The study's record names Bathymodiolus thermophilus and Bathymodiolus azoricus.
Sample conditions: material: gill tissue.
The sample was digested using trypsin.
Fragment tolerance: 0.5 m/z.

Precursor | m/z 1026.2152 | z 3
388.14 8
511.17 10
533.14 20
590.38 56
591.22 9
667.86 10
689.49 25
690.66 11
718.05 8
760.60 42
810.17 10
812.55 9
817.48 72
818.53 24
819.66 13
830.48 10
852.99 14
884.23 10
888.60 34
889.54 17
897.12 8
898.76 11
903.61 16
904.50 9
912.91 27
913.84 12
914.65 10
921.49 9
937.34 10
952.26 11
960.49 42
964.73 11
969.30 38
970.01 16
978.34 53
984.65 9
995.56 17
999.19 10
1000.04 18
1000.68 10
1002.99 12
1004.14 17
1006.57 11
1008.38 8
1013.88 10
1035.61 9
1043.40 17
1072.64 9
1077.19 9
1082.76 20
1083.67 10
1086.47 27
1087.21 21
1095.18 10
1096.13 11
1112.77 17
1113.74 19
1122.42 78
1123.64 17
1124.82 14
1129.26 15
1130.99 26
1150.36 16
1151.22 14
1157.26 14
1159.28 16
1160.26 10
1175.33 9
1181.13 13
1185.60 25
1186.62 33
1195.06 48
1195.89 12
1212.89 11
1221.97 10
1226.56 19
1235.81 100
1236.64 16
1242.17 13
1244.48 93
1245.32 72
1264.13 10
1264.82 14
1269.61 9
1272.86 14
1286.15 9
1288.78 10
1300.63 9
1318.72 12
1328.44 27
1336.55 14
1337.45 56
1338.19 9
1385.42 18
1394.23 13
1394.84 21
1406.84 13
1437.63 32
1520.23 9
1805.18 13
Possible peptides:
* KVTGTALNQPQSLLTTSTLSFAGAVGQNSGK (prob. 0.90)
Modified residues: none
Theoretical neutral mass: 3075.6200 Da
Backbone bonds with an ion: 12 of 30
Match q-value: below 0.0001
Observed mass: 3075.624 Da
Fragment ions: 590.38 [y6], 591.22 [y6 isotope], 689.49 [y7], 690.66 [y7 isotope], 760.60 [y8], 817.48 [y9], 818.53 [y9 isotope], 888.60 [y10], 889.54 [y10 isotope], 921.49 [b18(2+)], 969.30 [b19-H2O(2+)], 978.34 [b19(2+)], 1035.61 [y11], 1082.76 [y22(2+)], 1095.18 [b21(2+)], 1130.99 [b22(2+)], 1150.36 [b23-H2O(2+)], 1159.28 [b23(2+)], 1195.06 [b24(2+)], 1235.81 [y13], 1236.64 [y13 isotope], 1244.48 [b25(2+)], 1272.86 [b26(2+)], 1394.23 [b28(2+)], 1437.63 [b29(2+)]